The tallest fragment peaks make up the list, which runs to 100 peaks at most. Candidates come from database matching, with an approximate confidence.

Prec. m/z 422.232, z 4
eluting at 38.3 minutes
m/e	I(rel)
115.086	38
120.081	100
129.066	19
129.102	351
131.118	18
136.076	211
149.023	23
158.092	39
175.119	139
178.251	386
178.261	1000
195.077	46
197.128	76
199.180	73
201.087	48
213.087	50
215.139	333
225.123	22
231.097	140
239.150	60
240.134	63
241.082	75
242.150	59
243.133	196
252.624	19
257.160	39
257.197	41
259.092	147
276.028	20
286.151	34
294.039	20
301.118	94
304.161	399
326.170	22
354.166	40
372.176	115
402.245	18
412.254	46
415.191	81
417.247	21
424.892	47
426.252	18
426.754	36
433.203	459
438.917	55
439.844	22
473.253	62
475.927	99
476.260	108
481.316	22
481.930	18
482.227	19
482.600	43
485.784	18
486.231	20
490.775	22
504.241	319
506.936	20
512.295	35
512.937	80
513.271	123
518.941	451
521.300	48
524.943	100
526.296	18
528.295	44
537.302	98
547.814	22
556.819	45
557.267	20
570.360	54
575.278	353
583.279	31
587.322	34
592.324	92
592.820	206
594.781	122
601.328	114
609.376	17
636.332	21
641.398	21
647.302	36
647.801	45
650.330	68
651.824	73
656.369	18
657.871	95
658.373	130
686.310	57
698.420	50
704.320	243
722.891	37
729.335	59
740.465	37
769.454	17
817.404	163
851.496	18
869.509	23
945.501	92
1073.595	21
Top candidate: LEEIQKKLEAAEER (secure, 99%)
PTMs: none | Formula: C72H124N20O26 | Monoisotopic mass: 1684.8996 Da | Cleavages seen: 13 of 13 | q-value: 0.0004
Labelled peaks: 158.092 = y(1)-NH3, 175.119 = y(1), 201.087 = int EA, 215.139 = a(2), 225.123 = b(2)-H2O, 231.097 = int EE-CO, 241.082 = int EE-H2O, 242.150 = int IQ, 243.133 = b(2), 252.624 = y(4)^2+, 257.160 = int QK, 257.197 = int KK, 259.092 = int EE, 286.151 = y(2)-H2O, 304.161 = y(2), 354.166 = b(3)-H2O, 372.176 = b(3), 415.191 = y(3)-H2O, 426.252 = b(7)-H2O^2+, 433.203 = y(3), 438.917 = y(11)^3+, 473.253 = y(8)^2+, 481.930 = y(12)^3+, 486.231 = y(4)-H2O, 504.241 = y(4), 524.943 = y(13)^3+, 528.295 = y(9)-H2O^2+, 537.302 = y(9)^2+, 557.267 = y(5)-H2O, 575.278 = y(5), 592.324 = y(10)-H2O^2+, 592.820 = y(10)-NH3^2+, 601.328 = y(10)^2+, 657.871 = y(11)^2+, 658.373 = y(11)^2+ 13C, 686.310 = y(6)-H2O, 704.320 = y(6), 817.404 = y(7), 851.496 = b(7)-H2O, 869.509 = b(7), 945.501 = y(8), 1073.595 = y(9)

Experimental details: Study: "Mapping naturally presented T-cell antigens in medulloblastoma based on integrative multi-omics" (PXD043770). Sample organism: Homo sapiens. Recorded for this sample: material: brain tumor tissue; clinical group: medulloblastoma; extract: HLA class II immunoprecipitation (Tü39 and L243). These peptides were analyzed without prior protease digestion. MS/MS on Orbitrap Fusion Lumos, fragmentation by HCD.